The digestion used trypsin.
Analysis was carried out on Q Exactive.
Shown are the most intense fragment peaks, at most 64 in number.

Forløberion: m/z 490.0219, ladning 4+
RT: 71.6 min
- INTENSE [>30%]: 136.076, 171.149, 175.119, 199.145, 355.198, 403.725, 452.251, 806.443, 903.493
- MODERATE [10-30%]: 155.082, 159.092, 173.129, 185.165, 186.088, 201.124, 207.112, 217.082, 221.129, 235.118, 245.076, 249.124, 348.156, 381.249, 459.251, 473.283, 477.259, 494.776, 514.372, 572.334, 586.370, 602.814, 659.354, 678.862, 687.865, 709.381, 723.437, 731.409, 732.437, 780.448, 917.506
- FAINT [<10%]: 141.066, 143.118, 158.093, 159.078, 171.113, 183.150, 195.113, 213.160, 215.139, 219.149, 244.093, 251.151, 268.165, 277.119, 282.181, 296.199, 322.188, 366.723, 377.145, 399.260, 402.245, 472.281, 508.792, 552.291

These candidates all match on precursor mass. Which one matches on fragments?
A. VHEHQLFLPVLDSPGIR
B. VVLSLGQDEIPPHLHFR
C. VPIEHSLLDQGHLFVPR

B
Matches among the b and y ions: 1 for A, 12 for B and 1 for C.

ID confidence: almost certain
What each peak is:
* 143.118 = int(LG-CO)
* 158.093 = y(1)-NH3
* 171.113 = int(LG)
* 171.149 = a(2)
* 173.129 = int(LS-CO)
* 175.119 = y(1)
* 185.165 = int(VL-CO)
* 186.088 = int(GQ)
* 195.113 = int(PP)
* 199.145 = b(2)
* 201.124 = int(LS)
* 213.160 = int(VL)
* 217.082 = int(DE-CO)
* 235.118 = int(PH)
* 244.093 = int(QD)
* 245.076 = int(DE)
* 251.151 = int(HL)
* 322.188 = y(2)
* 355.198 = y(5)^2
* 381.249 = b(4)-H2O
* 399.260 = b(4)
* 403.725 = y(6)^2
* 452.251 = y(7)^2
* 459.251 = y(3)
* 508.792 = y(8)^2
* 572.334 = y(4)
* 806.443 = y(6)
* 903.493 = y(7)